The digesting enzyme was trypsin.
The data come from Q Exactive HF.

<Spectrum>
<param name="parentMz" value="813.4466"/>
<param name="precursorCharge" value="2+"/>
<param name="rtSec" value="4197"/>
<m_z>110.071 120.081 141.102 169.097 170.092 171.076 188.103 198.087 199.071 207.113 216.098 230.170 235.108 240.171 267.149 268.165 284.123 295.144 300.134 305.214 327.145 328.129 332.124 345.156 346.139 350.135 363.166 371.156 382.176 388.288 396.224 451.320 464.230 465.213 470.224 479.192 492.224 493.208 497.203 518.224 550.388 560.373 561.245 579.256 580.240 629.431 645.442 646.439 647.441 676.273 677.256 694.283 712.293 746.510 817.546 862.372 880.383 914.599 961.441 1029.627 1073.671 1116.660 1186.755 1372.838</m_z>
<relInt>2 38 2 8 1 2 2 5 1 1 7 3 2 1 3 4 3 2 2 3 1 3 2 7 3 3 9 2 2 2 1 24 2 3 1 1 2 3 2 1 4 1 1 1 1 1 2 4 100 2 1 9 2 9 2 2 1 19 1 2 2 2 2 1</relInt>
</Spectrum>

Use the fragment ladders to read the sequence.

For precursor m/z 813.4466 and charge 2+: neutral mass 1624.879 Da.

Here is the y series, read from the C-terminus and starting from water plus a proton (19.018):
y1 451.320: +432.302 = K(+304.21)
y2 550.388: +99.068 = V
y3 647.441: +97.053 = P
y4 746.510: +99.069 = V
y5 817.546: +71.036 = A
y6 914.599: +97.053 = P
y7 1029.627: +115.028 = D
y8 1116.660: +87.033 = S
Between the last y ion and the whole peptide (MH+): 509.23 = an open gap

b ladder, starting at 1.007 for a proton, read from the N-terminus:
b2 216.098: +215.091 = maybe N + T, or Q + S; order not shown
b3 363.166: +147.068 = F
b? 712.293: +349.127 = maybe W + Y; order not shown
b? 880.383: +168.090 = maybe A + P; order not shown

Between the cleavages of b 363.166 and y 1116.660, by the precursor mass: 147.07 = F

Result: [215.091]FFSDPAVPVK[TMTpro], incomplete where a mass is shown.

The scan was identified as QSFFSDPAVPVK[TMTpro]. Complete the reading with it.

- QS: calculated 215.091, observed 215.091
The whole peptide comes to 1624.879 Da, against 1624.879 measured.

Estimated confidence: very strong
Assignments: y3 (647.44), immonium F (120.08), y1 (451.32), y6 (914.60), y4 (746.51), b3 (363.17), b6-H2O (694.28), internal-PA (169.10), b3-H2O (345.16), b2 (216.10), b2-H2O (198.09), internal-PAV (268.17), y2 (550.39), internal-FF-CO (267.15), internal-DPA (284.12), b4-NH3 (493.21), b3-NH3 (346.14), intact tag (305.21), internal-FSD (350.14), internal-SF (235.11), y5 (817.55), internal-FF (295.14), internal-PA-CO (141.10), internal-FFSD (497.20), internal-FSD-H2O (332.12), b4-H2O (492.22), y7 (1029.63), internal-SDPA (371.16), a2 (188.10), b8-H2O (862.37), internal-SFF (382.18), b6 (712.29), y8 (1116.66), internal-SF-CO (207.11), b8 (880.38), y3-H2O (629.43), b2-NH3 (199.07), b5-NH3 (580.24), b9-H2O (961.44), b5-H2O (579.26)